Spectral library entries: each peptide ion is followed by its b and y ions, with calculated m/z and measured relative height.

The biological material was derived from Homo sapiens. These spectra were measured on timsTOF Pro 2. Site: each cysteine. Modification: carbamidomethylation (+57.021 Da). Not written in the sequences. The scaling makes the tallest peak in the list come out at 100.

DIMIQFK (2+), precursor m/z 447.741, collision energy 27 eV
x=229.118 i=24 id=b2
x=294.181 i=4 id=y2
x=360.159 i=14 id=b3
x=422.240 i=7 id=y3
x=535.324 i=13 id=y4
x=666.364 i=100 id=y5
x=748.370 i=12 id=b6
x=779.448 i=13 id=y6

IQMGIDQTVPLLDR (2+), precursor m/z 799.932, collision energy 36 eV
x=242.150 i=46 id=b2
x=290.146 i=25 id=y2
x=373.190 i=25 id=b3
x=403.230 i=18 id=y3
x=430.212 i=30 id=b4
x=516.314 i=24 id=y4
x=543.296 i=30 id=b5
x=613.367 i=100 id=y5
x=658.323 i=53 id=b6
x=712.435 i=44 id=y6
x=786.381 i=33 id=b7
x=813.483 i=18 id=y7
x=887.429 i=17 id=b8
x=941.541 i=19 id=y8
x=986.498 i=40 id=b9
x=1056.568 i=45 id=y9
x=1169.652 i=17 id=y10
x=1196.634 i=12 id=b11
x=1226.674 i=20 id=y11
x=1357.714 i=19 id=y12
x=1485.773 i=17 id=y13

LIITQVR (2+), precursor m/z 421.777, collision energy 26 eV
x=227.175 i=7 id=b2
x=274.187 i=4 id=y2
x=340.259 i=3 id=b3
x=402.246 i=6 id=y3
x=441.307 i=4 id=b4
x=503.294 i=27 id=y4
x=616.378 i=100 id=y5
x=729.462 i=18 id=y6

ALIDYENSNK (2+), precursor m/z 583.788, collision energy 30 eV
x=261.156 i=16 id=y2
x=298.213 i=11 id=b3
x=348.188 i=12 id=y3
x=413.239 i=12 id=b4
x=462.231 i=14 id=y4
x=576.303 i=13 id=b5
x=591.273 i=12 id=y5
x=754.337 i=37 id=y6
x=869.364 i=100 id=y7
x=906.420 i=3 id=b8
x=982.448 i=55 id=y8
x=1095.532 i=6 id=y9

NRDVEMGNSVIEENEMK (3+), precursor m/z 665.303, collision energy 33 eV
x=271.151 i=50 id=b2
x=446.708 i=48 id=y7++
x=458.701 i=33 id=b8++
x=485.247 i=33 id=b4
x=502.217 i=45 id=b9++
x=521.239 i=17 id=y4
x=539.758 i=28 id=y9++
x=551.751 i=6 id=b10++
x=614.289 i=77 id=b5
x=650.281 i=20 id=y5
x=745.330 i=37 id=b6
x=779.324 i=82 id=y6
x=802.351 i=65 id=b7
x=892.408 i=100 id=y7
x=916.394 i=41 id=b8
x=924.399 i=24 id=b16++
x=991.477 i=5 id=y8
x=1003.426 i=55 id=b9
x=1078.509 i=5 id=y9
x=1102.495 i=38 id=b10
x=1215.579 i=22 id=b11

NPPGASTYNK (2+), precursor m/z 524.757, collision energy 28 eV
x=309.156 i=7 id=b3
x=424.219 i=13 id=y3
x=437.214 i=4 id=b5
x=524.246 i=16 id=b6
x=525.267 i=9 id=y4
x=612.299 i=17 id=y5
x=683.336 i=24 id=y6
x=740.357 i=41 id=y7
x=788.357 i=10 id=b8
x=837.410 i=100 id=y8
x=902.400 i=7 id=b9
x=934.463 i=8 id=y9

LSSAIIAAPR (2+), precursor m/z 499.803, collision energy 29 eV
x=272.172 i=18 id=y2
x=288.155 i=17 id=b3
x=343.209 i=26 id=y3
x=359.193 i=10 id=b4
x=414.246 i=36 id=y4
x=472.277 i=14 id=b5
x=527.330 i=100 id=y5
x=585.361 i=18 id=b6
x=640.414 i=92 id=y6
x=656.398 i=17 id=b7
x=711.451 i=63 id=y7
x=798.483 i=60 id=y8
x=885.515 i=30 id=y9